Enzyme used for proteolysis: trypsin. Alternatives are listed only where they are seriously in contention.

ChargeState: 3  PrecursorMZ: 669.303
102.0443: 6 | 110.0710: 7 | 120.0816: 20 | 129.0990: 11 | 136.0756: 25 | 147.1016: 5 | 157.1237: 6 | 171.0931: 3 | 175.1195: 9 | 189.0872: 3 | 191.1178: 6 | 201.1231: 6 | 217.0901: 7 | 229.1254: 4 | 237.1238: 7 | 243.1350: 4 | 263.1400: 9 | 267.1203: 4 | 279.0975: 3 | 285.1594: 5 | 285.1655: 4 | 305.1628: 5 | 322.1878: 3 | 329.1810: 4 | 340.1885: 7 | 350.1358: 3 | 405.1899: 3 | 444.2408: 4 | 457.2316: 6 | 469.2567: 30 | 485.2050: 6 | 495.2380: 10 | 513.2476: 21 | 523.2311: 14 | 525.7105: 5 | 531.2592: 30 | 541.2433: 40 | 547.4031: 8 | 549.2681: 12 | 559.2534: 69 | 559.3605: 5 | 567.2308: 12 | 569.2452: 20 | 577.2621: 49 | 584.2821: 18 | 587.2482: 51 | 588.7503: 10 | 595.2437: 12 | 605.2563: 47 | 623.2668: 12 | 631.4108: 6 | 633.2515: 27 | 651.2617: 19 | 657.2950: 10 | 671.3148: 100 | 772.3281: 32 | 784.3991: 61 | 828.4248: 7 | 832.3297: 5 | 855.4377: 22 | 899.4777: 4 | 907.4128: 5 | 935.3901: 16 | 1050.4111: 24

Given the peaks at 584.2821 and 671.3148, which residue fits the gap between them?
Here the gap is 87.0327, a match for serine (S) with its residue mass of 87.0320.

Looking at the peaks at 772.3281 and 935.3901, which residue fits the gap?
The peaks are 163.0620 apart, matching tyrosine (Y) with residue mass 163.0633.

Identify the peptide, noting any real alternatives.
AFEHTADYDTAISDFFR
Reliability: 0.99

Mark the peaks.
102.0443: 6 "?" | 110.0710: 7 "immonium H" | 120.0816: 20 "immonium F" | 129.0990: 11 "?" | 136.0756: 25 "immonium Y" | 147.1016: 5 "?" | 157.1237: 6 "?" | 171.0931: 3 "?" | 175.1195: 9 "y1+" | 189.0872: 3 "?" | 191.1178: 6 "a2+" | 201.1231: 6 "int. IS" | 217.0901: 7 "?" | 229.1254: 4 "?" | 237.1238: 7 "?" | 243.1350: 4 "?" | 263.1400: 9 "?" | 267.1203: 4 "?" | 279.0975: 3 "int. DY" | 285.1594: 5 "?" | 285.1655: 4 "?" | 305.1628: 5 "y2-NH3+" | 322.1878: 3 "y2+" | 329.1810: 4 "?" | 340.1885: 7 "?" | 350.1358: 3 "int. ADY" | 405.1899: 3 "?" | 444.2408: 4 "?" | 457.2316: 6 "?" | 469.2567: 30 "y3+" | 485.2050: 6 "?" | 495.2380: 10 "?" | 513.2476: 21 "?" | 523.2311: 14 "?" | 525.7105: 5 "b9++" | 531.2592: 30 "?" | 541.2433: 40 "?" | 547.4031: 8 "?" | 549.2681: 12 "?" | 559.2534: 69 "?" | 559.3605: 5 "?" | 567.2308: 12 "b10-H2O++" | 569.2452: 20 "?" | 577.2621: 49 "?" | 584.2821: 18 "y4+" | 587.2482: 51 "?" | 588.7503: 10 "?" | 595.2437: 12 "?" | 605.2563: 47 "?" | 623.2668: 12 "?" | 631.4108: 6 "?" | 633.2515: 27 "?" | 651.2617: 19 "?" | 657.2950: 10 "b6+" | 671.3148: 100 "y5+" | 772.3281: 32 "b7+" | 784.3991: 61 "y6+" | 828.4248: 7 "?" | 832.3297: 5 "?" | 855.4377: 22 "y7+" | 899.4777: 4 "?" | 907.4128: 5 "?" | 935.3901: 16 "b8+" | 1050.4111: 24 "b9+"

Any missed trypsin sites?
Missed cleavages: none.

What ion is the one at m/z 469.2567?
What appears at m/z 469.2567 is y3+, namely the last 3 residues (FFR), charge 1+.

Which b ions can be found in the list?
b6, b7, b8 and b9.

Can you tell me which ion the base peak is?
The signal at m/z 671.3148 is annotated y5+: the last 5 residues (SDFFR), charge 1+.